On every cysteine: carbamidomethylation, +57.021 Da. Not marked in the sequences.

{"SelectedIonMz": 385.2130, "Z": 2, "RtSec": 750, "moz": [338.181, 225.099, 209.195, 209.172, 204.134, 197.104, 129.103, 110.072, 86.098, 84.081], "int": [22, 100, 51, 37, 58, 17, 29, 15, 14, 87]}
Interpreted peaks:
ion	m/z
imm K-NH3	84.08
imm L/I	86.10
imm H	110.07
y1-H2O	129.10
a2	197.10
y2	204.13
b2	225.10
b3	338.18
Possible identities:
- SHIVEGK (fairly high)
Modifications: none
Calculated monoisotopic mass: 768.4130 Da
Explained intensity: 80%
Cleavages seen: 3 of 6
Order taken from the database: S1-H2, V4-E5, G6-K7

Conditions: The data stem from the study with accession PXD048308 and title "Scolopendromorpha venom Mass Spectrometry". The digest was prepared with trypsin. Recorded on Q Exactive HF.